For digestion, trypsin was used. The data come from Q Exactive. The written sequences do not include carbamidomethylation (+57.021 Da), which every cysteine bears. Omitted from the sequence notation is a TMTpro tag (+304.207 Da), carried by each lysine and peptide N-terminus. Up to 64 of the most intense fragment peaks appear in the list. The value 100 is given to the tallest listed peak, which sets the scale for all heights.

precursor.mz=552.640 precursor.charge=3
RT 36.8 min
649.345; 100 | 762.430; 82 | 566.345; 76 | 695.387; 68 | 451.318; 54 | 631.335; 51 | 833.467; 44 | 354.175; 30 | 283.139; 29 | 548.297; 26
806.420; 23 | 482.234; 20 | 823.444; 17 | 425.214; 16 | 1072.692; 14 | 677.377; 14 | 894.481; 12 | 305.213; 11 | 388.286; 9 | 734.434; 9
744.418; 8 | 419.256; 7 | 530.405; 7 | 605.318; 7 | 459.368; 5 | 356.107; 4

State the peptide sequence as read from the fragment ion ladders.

Neutral precursor mass: 1654.898 Da, from m/z 552.640 at charge 3+.

y series (read from the C-terminus; start 19.018, water plus a proton):
y1 451.318: +432.300 = K(+304.21)
y2 566.345: +115.027 = D
y3 695.387: +129.042 = E
y4 823.444: +128.057 = Q
y5 894.481: +71.037 = A
Between the last y ion and the whole peptide (MH+): 761.42 = a stretch that the mass alone does not identify

b series, N-terminal end first, starting from the mass of a proton (1.007):
b1 419.256: +418.249 = N with the terminal +304.21
b2 548.297: +129.041 = E
b3 649.345: +101.048 = T
b4 762.430: +113.085 = L/I
b5 833.467: +71.037 = A

The match is NETIAQEDK (calculated mass 1654.902 Da). The masses do not tell L from I, so that choice is not read from the ladders.

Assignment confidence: high, 99%
Peak annotations:
  451.318 y1 +K
  566.345 y2 +D
  695.387 y3 +E
  823.444 y4 +Q
  894.481 y5 +A
  419.256 b1 +N
  548.297 b2 +E
  649.345 b3 +T
  762.430 b4 +I
  833.467 b5 +A
  677.377 y3-H2O
  806.420 y4-NH3
  631.335 b3-H2O
  744.418 b4-H2O
  734.434 a4
  305.213 cleaved tag